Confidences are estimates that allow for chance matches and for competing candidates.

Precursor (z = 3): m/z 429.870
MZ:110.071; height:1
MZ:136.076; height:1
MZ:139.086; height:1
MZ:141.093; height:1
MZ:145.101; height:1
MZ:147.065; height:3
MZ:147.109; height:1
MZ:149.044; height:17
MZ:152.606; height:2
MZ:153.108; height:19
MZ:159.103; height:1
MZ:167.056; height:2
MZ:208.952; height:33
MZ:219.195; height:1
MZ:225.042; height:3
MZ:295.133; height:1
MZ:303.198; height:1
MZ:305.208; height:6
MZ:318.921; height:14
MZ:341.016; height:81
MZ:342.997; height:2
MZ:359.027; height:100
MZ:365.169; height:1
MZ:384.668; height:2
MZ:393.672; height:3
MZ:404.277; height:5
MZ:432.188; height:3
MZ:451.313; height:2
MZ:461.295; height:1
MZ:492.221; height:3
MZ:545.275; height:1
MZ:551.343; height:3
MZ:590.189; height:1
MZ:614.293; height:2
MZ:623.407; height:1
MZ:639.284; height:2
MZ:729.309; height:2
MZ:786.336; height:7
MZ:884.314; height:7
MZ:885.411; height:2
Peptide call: [iTRAQ8plex]-VGDS[Phospho]LHFE [high, 90%]
Mods: an iTRAQ 8-plex tag on the N-terminus and phosphorylation on S4 | Elemental formula: C47[13C]7H83N13[15N]O20P | Theoretical neutral mass: 1286.5851 Da | Matched intensity: 10% | Bond coverage: 5 of 7 | From protein: Uncharacterized protein (PTTT1_LOCUS48414, A0A8J9SW48) | Location: 55-62 | Precursor neutral mass: 1286.588 Da
Assignments:
MZ:110.071; height:1; label:H immonium
MZ:136.076; height:1; label:unknown
MZ:139.086; height:1; label:unknown
MZ:141.093; height:1; label:unknown
MZ:145.101; height:1; label:unknown
MZ:147.065; height:3; label:unknown
MZ:147.109; height:1; label:unknown
MZ:149.044; height:17; label:unknown
MZ:152.606; height:2; label:unknown
MZ:153.108; height:19; label:unknown
MZ:159.103; height:1; label:unknown
MZ:167.056; height:2; label:unknown
MZ:208.952; height:33; label:unknown
MZ:219.195; height:1; label:unknown
MZ:225.042; height:3; label:unknown
MZ:295.133; height:1; label:y2
MZ:303.198; height:1; label:unknown
MZ:305.208; height:6; label:unknown
MZ:318.921; height:14; label:unknown
MZ:341.016; height:81; label:unknown
MZ:342.997; height:2; label:unknown
MZ:359.027; height:100; label:unknown
MZ:365.169; height:1; label:y6-H3PO4++
MZ:384.668; height:2; label:unknown
MZ:393.672; height:3; label:y7-H3PO4++
MZ:404.277; height:5; label:b1
MZ:432.188; height:3; label:y3
MZ:451.313; height:2; label:unknown
MZ:461.295; height:1; label:b2
MZ:492.221; height:3; label:unknown
MZ:545.275; height:1; label:y4
MZ:551.343; height:3; label:unknown
MZ:590.189; height:1; label:unknown
MZ:614.293; height:2; label:y5-H3PO4
MZ:623.407; height:1; label:unknown
MZ:639.284; height:2; label:unknown
MZ:729.309; height:2; label:y6-H3PO4
MZ:786.336; height:7; label:y7-H3PO4
MZ:884.314; height:7; label:y7
MZ:885.411; height:2; label:unknown

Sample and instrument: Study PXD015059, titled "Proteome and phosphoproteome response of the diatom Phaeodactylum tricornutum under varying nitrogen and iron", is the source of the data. The analysed material came from Phaeodactylum tricornutum. The diatom Phaeodactylum tricornutum was grown under varying iron levels over a diel cycle, or under short-term nitrogen changes with different nitrogen sources. The proteome and phosphoproteome were profiled with iTRAQ labelling to find phosphorylation changes tied to nutrient status. The digestion used trypsin. MS instrument: LTQ Orbitrap Velos.